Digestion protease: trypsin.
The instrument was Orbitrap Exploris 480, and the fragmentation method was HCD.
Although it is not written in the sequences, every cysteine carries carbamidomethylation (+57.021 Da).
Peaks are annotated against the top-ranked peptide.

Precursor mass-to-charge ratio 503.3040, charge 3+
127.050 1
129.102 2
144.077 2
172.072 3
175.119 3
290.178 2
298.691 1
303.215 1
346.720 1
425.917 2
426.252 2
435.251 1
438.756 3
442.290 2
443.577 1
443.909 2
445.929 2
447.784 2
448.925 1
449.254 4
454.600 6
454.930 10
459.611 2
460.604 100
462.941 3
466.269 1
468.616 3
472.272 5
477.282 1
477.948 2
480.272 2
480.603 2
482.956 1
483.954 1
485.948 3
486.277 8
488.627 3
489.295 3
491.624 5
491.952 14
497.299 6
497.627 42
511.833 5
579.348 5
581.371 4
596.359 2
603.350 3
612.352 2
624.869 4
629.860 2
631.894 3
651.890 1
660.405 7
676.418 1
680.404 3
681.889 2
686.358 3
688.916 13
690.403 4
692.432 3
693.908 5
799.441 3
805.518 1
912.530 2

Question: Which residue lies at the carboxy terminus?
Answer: K, lysine.

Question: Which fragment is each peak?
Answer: 303.22 [y2+] | 298.69 [y4++] | 511.83 [y8++] | 172.07 [b2+] | 686.36 [b7+] | 799.44 [b8+] | 912.53 [b9+] | 603.35 [b11++] | 129.10 [y1-H2O+] | 442.29 [y3-NH3+] | 579.35 [y4-NH3+] | 290.18 [y4-NH3++] | 692.43 [y5-NH3+] | 346.72 [y5-NH3++] | 805.52 [y6-NH3+] | 581.37 [y9-NH3++] | 631.89 [y10-NH3++] | 660.41 [y11-NH3++] | 688.92 [y12-NH3++] | 144.08 [a2+] | 497.30 [prec-H2O+++] | 497.63 [prec-NH3+++]

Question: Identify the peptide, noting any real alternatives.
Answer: {"NGGTRTVLLHRRK": "99%"}

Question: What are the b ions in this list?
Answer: b2, b7, b8, b9 and b11.

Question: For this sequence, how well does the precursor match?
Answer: The error is +3.1 ppm, given a calculated m/z of 503.3025.

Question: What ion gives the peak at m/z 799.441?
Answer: m/z 799.441: b8+, the first 8 residues (NGGTRTVL), charge 1+.